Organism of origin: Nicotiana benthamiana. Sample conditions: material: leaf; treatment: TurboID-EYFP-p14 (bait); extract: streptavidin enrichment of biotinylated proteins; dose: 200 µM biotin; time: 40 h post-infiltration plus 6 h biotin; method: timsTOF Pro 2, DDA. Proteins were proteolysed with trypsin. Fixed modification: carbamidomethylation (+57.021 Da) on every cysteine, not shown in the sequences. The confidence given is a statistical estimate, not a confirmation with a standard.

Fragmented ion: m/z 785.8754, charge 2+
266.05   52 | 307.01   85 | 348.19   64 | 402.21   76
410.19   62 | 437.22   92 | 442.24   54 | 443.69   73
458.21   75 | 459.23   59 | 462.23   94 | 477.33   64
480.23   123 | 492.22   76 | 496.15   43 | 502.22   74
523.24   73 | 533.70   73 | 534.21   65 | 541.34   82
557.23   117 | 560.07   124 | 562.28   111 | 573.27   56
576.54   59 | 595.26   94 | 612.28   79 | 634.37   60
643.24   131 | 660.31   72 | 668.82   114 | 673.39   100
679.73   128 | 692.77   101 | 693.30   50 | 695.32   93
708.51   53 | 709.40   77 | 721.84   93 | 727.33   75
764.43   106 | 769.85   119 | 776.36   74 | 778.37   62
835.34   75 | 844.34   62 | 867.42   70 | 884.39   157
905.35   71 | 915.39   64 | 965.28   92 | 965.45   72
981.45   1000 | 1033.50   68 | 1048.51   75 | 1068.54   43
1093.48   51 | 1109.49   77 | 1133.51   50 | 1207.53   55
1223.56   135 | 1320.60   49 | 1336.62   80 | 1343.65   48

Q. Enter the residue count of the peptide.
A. 13 amino acid residues.

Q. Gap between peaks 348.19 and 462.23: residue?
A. Gap 114.04: asparagine (N), residue mass 114.04.

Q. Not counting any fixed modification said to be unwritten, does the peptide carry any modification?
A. The answer is no.

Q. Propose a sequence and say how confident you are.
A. AYLNQPDFVNMMK
Assignment confidence: 0.99

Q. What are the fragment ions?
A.
b3 348.19
b4 462.23
FVNM internal 492.22
y4 523.24
b5-17 573.27
y10^2+ 612.28
y11-17^2+ 660.31
y11^2+ 668.82
y7 884.39
y8 981.45
b9 1048.51
y10 1223.56
y11 1336.62

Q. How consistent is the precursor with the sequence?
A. m/z calculated: 785.8733. Resulting error: +2.7 ppm.

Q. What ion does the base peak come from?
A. That peak, m/z 981.45, is y8: the last 8 residues (PDFVNMMK), charge 1+.

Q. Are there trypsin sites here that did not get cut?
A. The peptide contains none.

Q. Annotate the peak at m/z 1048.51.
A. m/z 1048.51 represents b9, namely the first 9 residues (AYLNQPDFV), charge 1+.